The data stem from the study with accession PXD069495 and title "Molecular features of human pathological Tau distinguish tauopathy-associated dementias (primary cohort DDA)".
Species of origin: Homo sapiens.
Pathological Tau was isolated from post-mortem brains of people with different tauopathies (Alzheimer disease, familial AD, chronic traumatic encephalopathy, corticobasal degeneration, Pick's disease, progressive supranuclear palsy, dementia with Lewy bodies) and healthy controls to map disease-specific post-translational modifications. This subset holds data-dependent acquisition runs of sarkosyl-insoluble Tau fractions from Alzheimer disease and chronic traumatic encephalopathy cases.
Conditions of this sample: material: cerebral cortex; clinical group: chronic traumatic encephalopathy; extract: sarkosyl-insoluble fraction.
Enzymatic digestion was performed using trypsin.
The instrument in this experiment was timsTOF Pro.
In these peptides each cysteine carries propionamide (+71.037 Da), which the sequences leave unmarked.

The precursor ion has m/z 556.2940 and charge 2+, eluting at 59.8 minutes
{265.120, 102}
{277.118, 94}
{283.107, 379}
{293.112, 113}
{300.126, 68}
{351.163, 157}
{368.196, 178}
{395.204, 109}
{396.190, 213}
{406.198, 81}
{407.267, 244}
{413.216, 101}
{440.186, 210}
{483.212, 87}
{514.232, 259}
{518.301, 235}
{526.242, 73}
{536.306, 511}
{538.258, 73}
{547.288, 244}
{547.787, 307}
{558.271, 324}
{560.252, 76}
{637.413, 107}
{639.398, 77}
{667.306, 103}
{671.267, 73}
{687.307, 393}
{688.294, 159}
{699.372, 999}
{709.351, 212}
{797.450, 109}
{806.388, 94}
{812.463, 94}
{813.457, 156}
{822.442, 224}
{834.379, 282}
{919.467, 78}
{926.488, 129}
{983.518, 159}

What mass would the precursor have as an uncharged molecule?
Result 1110.573 Da; calc: (m/z − 1.00728) × 2.

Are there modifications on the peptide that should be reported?
No modifications to list.

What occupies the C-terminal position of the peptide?
Lysine (K).

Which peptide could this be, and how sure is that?
QGNLYEFLK
Posterior probability: 99%

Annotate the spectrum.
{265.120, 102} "int(YE-CO)"
{277.118, 94} "int(EF)"
{283.107, 379} "b(3)-NH3+"
{293.112, 113} "int(YE)"
{300.126, 68} "b(3)+"
{351.163, 157} "none"
{368.196, 178} "none"
{395.204, 109} "b(4)-H2O+"
{396.190, 213} "b(4)-NH3+"
{406.198, 81} "int(LYE)"
{407.267, 244} "y(3)+"
{413.216, 101} "b(4)+"
{440.186, 210} "none"
{483.212, 87} "none"
{514.232, 259} "none"
{518.301, 235} "y(4)-H2O+"
{526.242, 73} "none"
{536.306, 511} "y(4)+"
{538.258, 73} "none"
{547.288, 244} "precursor-H2O++"
{547.787, 307} "precursor-NH3++"
{558.271, 324} "b(5)-H2O+"
{560.252, 76} "none"
{637.413, 107} "none"
{639.398, 77} "none"
{667.306, 103} "none"
{671.267, 73} "none"
{687.307, 393} "b(6)-H2O+"
{688.294, 159} "b(6)-NH3+"
{699.372, 999} "y(5)+"
{709.351, 212} "none"
{797.450, 109} "none"
{806.388, 94} "none"
{812.463, 94} "y(6)+"
{813.457, 156} "none"
{822.442, 224} "none"
{834.379, 282} "b(7)-H2O+"
{919.467, 78} "none"
{926.488, 129} "y(7)+"
{983.518, 159} "y(8)+"

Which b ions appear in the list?
b3 and b4.

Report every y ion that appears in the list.
y3, y4, y5, y6, y7 and y8.

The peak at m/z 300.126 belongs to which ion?
Peak m/z 300.126 -> b(3)+: the first 3 residues (QGN), charge 1+.

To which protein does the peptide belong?
5'-nucleotidase domain-containing protein 3 (NT5DC3, Q86UY8), residues 367 to 375.